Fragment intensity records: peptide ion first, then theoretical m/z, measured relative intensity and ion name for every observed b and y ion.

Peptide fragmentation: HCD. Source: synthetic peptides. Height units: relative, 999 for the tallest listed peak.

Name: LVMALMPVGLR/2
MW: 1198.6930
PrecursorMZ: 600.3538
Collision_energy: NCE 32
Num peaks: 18
175.12 57 y1
213.16 539 b2
271.18 57 y5^2+
288.20 8 y2
336.70 13 y6^2+
344.20 174 b3
345.22 35 y3
415.24 161 b4
444.29 18 y4
494.28 8 y9^2+
528.32 53 b5
541.35 918 y5
659.36 5 b6
672.39 632 y6
785.47 593 y7
856.51 588 y8
987.55 999 y9
1086.62 27 y10

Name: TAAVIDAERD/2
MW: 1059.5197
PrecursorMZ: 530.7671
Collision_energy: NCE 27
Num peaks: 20
134.04 2 y1
173.09 621 b2
244.13 841 b3
290.15 35 y2
343.20 373 b4
359.67 66 y6^2+
409.21 28 y7^2+
419.19 43 y3
444.72 35 y8^2+
456.28 54 b5
464.25 12 b9^2+
480.24 10 y9^2+
490.23 168 y4
571.31 11 b6
605.25 539 y5
642.35 4 b7
718.34 999 y6
817.41 343 y7
888.44 506 y8
959.48 26 y9

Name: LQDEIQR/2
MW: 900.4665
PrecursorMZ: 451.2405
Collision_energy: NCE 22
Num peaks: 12
175.12 41 y1
242.15 382 b2
303.18 56 y2
357.18 42 b3
394.70 148 y6^2+
416.26 57 y3
486.22 25 b4
545.30 84 y4
599.30 11 b5
660.33 999 y5
727.36 5 b6
788.39 121 y6

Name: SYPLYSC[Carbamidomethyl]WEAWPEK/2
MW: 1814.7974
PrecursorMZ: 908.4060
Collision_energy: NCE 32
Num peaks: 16
147.11 103 y1
251.10 144 b2
276.16 67 y2
348.16 136 b3
373.21 999 y3
461.24 92 b4
559.29 242 y4
630.32 140 y5
759.37 87 y6
783.36 99 y12^2+
945.45 99 y7
1105.48 100 y8
1192.51 259 y9
1355.57 293 y10
1468.66 97 y11
1565.71 68 y12

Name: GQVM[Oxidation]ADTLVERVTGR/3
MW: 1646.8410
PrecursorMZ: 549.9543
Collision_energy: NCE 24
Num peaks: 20
175.12 10 y1
186.09 677 b2
232.14 2 y2
285.16 202 b3
294.68 7 y5^2+
333.19 4 y3
359.20 13 y6^2+
408.74 24 y7^2+
432.19 68 b4
432.26 5 y4
465.28 33 y8^2+
503.23 19 b5
515.80 106 y9^2+
573.32 203 y10^2+
588.36 3 y5
608.84 546 y11^2+
682.35 999 y12^2+
731.89 981 y13^2+
737.37 5 b14^2+
832.39 3 b8

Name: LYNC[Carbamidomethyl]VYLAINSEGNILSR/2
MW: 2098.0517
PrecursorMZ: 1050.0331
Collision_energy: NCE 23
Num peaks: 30
175.12 84 y1
262.15 260 y2
277.15 30 b2
375.24 307 y3
391.20 69 b3
488.32 87 y4
551.23 98 b4
602.36 41 y5
650.30 327 b5
659.38 234 y6
788.43 123 y7
813.36 252 b6
854.94 12 y15^2+
875.46 318 y8
911.96 132 y16^2+
926.44 314 b7
989.50 999 y9
997.48 407 b8
1102.59 667 y10
1110.57 331 b9
1173.62 809 y11
1224.61 92 b10
1286.71 407 y12
1311.64 47 b11
1440.68 43 b12
1449.77 480 y13
1497.70 15 b13
1548.84 47 y14
1724.83 28 b15
1837.92 11 b16

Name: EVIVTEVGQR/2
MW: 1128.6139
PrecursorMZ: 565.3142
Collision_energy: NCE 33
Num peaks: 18
175.12 63 y1
229.12 454 b2
303.18 20 y2
342.20 150 b3
345.18 16 y6^2+
360.20 153 y3
394.72 9 y7^2+
441.27 18 b4
451.26 3 y8^2+
459.27 237 y4
542.32 8 b5
588.31 243 y5
671.36 24 b6
689.36 999 y6
770.43 28 b7
788.43 663 y7
901.51 387 y8
1000.58 3 y9

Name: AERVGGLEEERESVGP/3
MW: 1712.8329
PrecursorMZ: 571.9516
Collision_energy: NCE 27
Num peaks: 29
116.07 323 y1
173.09 654 y2
272.16 16 y3
342.20 9 b7^2+
357.19 6 b3
359.19 4 y4
406.72 18 b8^2+
451.71 5 y8^2+
456.26 4 b4
471.24 6 b9^2+
488.24 3 y5
535.76 3 b10^2+
570.30 21 b6
601.29 6 y11^2+
613.81 21 b11^2+
644.34 15 y6
678.33 37 b12^2+
679.33 5 y13^2+
683.38 44 b7
721.85 224 b13^2+
757.38 382 y14^2+
771.38 999 b14^2+
773.38 31 y7
799.89 704 b15^2+
812.43 27 b8
821.91 3 y15^2+
902.42 39 y8
941.47 13 b9
1031.46 12 y9